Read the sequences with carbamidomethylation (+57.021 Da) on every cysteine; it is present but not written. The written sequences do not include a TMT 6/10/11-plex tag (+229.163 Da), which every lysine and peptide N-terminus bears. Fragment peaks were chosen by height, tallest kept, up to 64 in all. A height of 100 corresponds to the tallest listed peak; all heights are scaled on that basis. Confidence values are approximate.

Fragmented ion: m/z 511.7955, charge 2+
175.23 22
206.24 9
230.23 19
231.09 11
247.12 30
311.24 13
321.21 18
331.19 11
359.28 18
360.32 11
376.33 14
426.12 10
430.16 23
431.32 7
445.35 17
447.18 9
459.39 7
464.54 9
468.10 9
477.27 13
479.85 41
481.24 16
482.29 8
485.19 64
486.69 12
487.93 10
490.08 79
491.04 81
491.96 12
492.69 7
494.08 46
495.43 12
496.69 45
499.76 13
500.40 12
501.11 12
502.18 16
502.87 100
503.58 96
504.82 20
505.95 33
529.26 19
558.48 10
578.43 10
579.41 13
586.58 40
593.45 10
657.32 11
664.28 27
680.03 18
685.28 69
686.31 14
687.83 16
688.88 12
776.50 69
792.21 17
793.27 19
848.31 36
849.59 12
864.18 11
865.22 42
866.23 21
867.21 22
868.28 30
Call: EAVGVYR (prob. 0.99)
Molecular formula: C43[13C]4H76N11[15N]O13
Theoretical neutral mass: 1021.5759 Da
Bond coverage: 5 of 6
Precursor neutral mass: 1021.576 Da
Stretches of unproven order: G4-V5
Peak assignments: 175.23: y1, 331.19: a1, 359.28: b1, 430.16: b2, 431.32: b2 M+1, 494.08: y4, 501.11: a3, 502.87: prec-H2O++, 503.58: prec-NH3++, 529.26: b3, 593.45: y5, 664.28: y6, 685.28: b5, 686.31: b5 M+1, 848.31: b6

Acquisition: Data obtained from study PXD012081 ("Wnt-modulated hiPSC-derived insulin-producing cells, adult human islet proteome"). organism=Homo sapiens. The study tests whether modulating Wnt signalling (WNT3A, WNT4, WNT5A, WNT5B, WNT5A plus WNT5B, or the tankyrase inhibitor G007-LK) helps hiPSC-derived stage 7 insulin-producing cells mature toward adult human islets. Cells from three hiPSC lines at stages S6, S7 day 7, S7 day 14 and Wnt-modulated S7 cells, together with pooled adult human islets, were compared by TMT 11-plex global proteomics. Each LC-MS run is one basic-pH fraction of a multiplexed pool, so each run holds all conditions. Conditions of this sample: run type: fraction series; material: hiPSC-derived pancreatic endocrine cells and adult pancreatic islets (mixed in TMT pool); extract: basic pH reversed-phase peptide fraction. The enzyme used for digestion was trypsin. The measurements used Orbitrap Fusion as the mass spectrometer and CID for fragmentation. Fragment m/z values are accurate only to about 0.5.